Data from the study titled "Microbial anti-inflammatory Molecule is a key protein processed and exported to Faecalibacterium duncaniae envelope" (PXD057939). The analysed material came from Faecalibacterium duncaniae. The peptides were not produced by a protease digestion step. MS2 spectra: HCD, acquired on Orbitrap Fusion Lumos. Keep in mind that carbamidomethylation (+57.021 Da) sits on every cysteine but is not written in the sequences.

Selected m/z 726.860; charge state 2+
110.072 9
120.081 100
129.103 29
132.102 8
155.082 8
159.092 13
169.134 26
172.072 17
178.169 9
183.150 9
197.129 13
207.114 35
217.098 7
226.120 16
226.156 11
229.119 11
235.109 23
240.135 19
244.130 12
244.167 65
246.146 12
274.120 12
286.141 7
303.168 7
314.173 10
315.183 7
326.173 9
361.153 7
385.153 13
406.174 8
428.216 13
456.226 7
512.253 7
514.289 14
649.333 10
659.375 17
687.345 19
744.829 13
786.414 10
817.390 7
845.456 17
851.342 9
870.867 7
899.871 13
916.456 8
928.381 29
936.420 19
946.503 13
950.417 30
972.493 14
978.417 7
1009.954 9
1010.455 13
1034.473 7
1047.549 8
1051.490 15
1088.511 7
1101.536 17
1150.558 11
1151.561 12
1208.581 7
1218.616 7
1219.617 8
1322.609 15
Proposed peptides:
1. FSGNTTWKEVGNI: high, 99%
Elemental formula: C65H97N17O21
Monoisotopic mass: 1451.7045 Da
Matched intensity: 37%
Species: Faecalibacterium duncaniae
Explained peaks: 120.081 F immonium | 132.102 y1 | 159.092 W immonium | 207.114 a2 | 217.098 b2-H2O | 229.119 y2-NH3 | 235.109 b2 | 246.146 y2 | 274.120 b3-H2O | 286.141 y3-NH3 | 303.168 y3 | 406.174 b4 | 659.375 y6 | 845.456 y7 | 946.503 y8 | 1047.549 y9 | 1051.490 b9 | 1150.558 b10 | 1151.561 b10 13C | 1218.616 y11 | 1219.617 y11 13C